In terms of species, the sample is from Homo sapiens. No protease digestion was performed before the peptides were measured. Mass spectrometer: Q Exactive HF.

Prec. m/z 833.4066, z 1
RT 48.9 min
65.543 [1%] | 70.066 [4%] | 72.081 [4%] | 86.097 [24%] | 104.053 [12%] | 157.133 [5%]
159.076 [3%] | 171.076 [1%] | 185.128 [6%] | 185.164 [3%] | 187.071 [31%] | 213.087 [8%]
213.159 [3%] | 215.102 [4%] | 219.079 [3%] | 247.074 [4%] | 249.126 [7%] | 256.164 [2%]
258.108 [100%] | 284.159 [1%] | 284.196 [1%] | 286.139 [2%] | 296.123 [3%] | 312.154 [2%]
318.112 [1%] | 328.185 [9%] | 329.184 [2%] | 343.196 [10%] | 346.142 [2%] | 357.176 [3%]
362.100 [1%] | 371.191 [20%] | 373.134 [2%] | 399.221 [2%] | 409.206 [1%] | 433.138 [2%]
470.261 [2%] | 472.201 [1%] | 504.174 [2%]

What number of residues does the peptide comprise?
It has 8 residues.

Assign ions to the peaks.
249.126 y2, 187.071 b2, 258.108 b3, 371.191 b4, 470.261 b5, 346.142 y3-H2O, 159.076 a2, 343.196 a4, 157.133 internal AI-CO, 185.128 internal AI, 185.164 internal IV-CO, 213.159 internal IV, 215.102 internal VD, 219.079 internal DM-CO, 247.074 internal DM, 256.164 internal AAI, 284.196 internal AIV, 328.185 internal IVD, 399.221 internal AIVD, 72.081 imm V, 86.097 imm L/I, 104.053 imm M

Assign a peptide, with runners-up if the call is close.
* DAAIVDMV, probability 98%

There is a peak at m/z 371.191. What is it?
m/z: 371.191 | Ion: b4 | Description: the first 4 residues (DAAI), charge 1+